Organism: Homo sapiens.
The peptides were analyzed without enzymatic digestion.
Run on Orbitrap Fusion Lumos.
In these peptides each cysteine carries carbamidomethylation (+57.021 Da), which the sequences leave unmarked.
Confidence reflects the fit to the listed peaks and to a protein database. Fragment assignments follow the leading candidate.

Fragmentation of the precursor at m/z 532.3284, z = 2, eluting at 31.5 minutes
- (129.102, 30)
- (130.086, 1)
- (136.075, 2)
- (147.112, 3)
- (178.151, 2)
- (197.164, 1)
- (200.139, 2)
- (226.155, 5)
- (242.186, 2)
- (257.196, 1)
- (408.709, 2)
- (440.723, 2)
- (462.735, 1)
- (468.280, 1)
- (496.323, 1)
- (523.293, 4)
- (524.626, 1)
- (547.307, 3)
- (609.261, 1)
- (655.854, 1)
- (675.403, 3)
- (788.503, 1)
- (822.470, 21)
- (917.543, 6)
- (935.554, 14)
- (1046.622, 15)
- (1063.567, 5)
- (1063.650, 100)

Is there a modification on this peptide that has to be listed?
No, none to report.

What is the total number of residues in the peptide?
It has 9 residues.

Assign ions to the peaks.
- y1, 147.11
- y5, 547.31
- y6, 675.40
- y7, 822.47
- y8, 935.55
- y8^2, 468.28
- b2, 242.19
- b7, 788.50
- b8, 917.54
- y1-H2O, 129.10
- y1-NH3, 130.09
- p, 1063.65

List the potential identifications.
KLFKLASEK
Estimated confidence: 99%

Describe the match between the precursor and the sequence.
theoretical_mz=532.3291; error=-1.4 ppm.

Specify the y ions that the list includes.
y1, y5, y6, y7 and y8.

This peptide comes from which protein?
Carnitine O-palmitoyltransferase 1, liver isoform (CPT1A, P50416), residues 631 to 639.